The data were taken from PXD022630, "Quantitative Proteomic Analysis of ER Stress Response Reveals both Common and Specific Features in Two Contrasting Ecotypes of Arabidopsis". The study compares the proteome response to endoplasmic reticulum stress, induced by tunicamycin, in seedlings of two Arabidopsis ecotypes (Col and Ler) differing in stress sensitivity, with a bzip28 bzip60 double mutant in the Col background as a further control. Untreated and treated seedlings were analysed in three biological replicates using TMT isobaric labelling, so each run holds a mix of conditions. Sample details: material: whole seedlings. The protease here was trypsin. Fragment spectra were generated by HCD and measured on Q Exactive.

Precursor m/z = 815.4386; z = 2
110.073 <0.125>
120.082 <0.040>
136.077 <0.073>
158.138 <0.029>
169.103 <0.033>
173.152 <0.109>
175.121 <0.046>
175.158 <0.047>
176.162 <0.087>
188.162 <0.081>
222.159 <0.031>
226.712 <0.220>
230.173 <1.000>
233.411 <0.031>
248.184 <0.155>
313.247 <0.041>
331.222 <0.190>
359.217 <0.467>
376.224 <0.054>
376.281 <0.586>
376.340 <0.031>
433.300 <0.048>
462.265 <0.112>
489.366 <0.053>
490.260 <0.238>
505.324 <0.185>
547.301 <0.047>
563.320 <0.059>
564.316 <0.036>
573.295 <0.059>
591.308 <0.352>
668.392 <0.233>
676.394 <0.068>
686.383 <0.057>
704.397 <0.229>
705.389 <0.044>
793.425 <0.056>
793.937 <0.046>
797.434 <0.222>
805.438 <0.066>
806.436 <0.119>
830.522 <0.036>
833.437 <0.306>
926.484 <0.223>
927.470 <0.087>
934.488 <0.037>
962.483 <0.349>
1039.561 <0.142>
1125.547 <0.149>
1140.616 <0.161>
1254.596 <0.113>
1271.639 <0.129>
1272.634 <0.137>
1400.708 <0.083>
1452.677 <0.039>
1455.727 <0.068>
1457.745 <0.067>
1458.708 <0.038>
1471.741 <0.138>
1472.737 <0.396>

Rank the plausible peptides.
[+229.1629]-EMTLEEYEK[+229.1629]
P(correct): 0.99

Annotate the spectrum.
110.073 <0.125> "unknown"
120.082 <0.040> "unknown"
136.077 <0.073> "imm(Y)"
158.138 <0.029> "unknown"
169.103 <0.033> "unknown"
173.152 <0.109> "unknown"
175.121 <0.046> "unknown"
175.158 <0.047> "unknown"
176.162 <0.087> "unknown"
188.162 <0.081> "unknown"
222.159 <0.031> "unknown"
226.712 <0.220> "unknown"
230.173 <1.000> "whole tag"
233.411 <0.031> "unknown"
248.184 <0.155> "unknown"
313.247 <0.041> "unknown"
331.222 <0.190> "a1"
359.217 <0.467> "b1"
376.224 <0.054> "unknown"
376.281 <0.586> "y1"
376.340 <0.031> "unknown"
433.300 <0.048> "unknown"
462.265 <0.112> "a2"
489.366 <0.053> "unknown"
490.260 <0.238> "b2"
505.324 <0.185> "y2"
547.301 <0.047> "unknown"
563.320 <0.059> "a3"
564.316 <0.036> "a3 iso1"
573.295 <0.059> "b3-H2O"
591.308 <0.352> "b3"
668.392 <0.233> "y3"
676.394 <0.068> "a4"
686.383 <0.057> "b4-H2O"
704.397 <0.229> "b4"
705.389 <0.044> "b4 iso1"
793.425 <0.056> "unknown"
793.937 <0.046> "unknown"
797.434 <0.222> "y4"
805.438 <0.066> "a5"
806.436 <0.119> "parent-H2O^2+"
830.522 <0.036> "unknown"
833.437 <0.306> "b5"
926.484 <0.223> "y5"
927.470 <0.087> "unknown"
934.488 <0.037> "a6"
962.483 <0.349> "b6"
1039.561 <0.142> "y6"
1125.547 <0.149> "b7"
1140.616 <0.161> "y7"
1254.596 <0.113> "b8"
1271.639 <0.129> "unknown"
1272.634 <0.137> "unknown"
1400.708 <0.083> "unknown"
1452.677 <0.039> "unknown"
1455.727 <0.068> "unknown"
1457.745 <0.067> "unknown"
1458.708 <0.038> "unknown"
1471.741 <0.138> "unknown"
1472.737 <0.396> "unknown"

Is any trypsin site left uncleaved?
There are none.